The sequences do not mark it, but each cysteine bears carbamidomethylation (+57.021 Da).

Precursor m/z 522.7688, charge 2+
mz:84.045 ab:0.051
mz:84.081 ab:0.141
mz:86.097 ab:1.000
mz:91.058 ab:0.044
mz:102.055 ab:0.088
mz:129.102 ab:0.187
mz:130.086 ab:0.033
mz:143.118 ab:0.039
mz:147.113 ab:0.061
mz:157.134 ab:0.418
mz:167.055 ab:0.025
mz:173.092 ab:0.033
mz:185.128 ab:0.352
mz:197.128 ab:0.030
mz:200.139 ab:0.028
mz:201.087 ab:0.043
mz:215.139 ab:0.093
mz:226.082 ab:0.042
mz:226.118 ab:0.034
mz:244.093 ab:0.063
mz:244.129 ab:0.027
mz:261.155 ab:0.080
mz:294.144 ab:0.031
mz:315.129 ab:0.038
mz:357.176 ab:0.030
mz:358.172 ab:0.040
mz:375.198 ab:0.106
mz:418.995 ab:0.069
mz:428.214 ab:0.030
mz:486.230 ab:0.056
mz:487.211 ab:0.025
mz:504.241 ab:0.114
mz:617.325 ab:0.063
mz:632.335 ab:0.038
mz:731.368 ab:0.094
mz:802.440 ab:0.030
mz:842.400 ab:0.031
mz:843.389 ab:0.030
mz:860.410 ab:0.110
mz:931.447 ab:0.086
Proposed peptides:
* LAENIENNK: 0.99
Bonds covered: 8 of 8; Protein match: Rubrerythrin (Cthe_0860, A3DDR5); Protein positions: 144-152; Residues the ladder does not order: none
What each peak is: 86.097 is imm L/I, 157.134 is a2, 185.128 is b2, 129.102 is y1-H2O, 84.081 is imm K-NH3, 504.241 is y4, 860.410 is y7, 375.198 is y3, 731.368 is y6, 102.055 is imm E, 931.447 is y8, 261.155 is y2, 244.093 is int(EN), 617.325 is y5, 147.113 is y1, 486.230 is y4-H2O, 84.045 is imm E-H2O, 201.087 is int(AE), 226.082 is int(EN-H2O), 358.172 is y3-NH3, 315.129 is int(AEN), 130.086 is y1-NH3, 173.092 is int(AE-CO), 842.400 is y7-H2O, 843.389 is y7-NH3, 357.176 is int(ENI), 428.214 is b4, 244.129 is y2-NH3, 487.211 is y4-NH3

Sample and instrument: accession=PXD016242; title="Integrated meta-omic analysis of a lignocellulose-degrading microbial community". Recorded for this sample: organism: SEM1b microbial consortium (Ruminiclostridium thermocellum, Coprothermobacter proteolyticus, Methanothermobacter thermautotrophicus and others); material: cells from culture; medium: spruce cellulose medium; time: 13 h. Cleaved with trypsin. Measured on Q Exactive (HCD).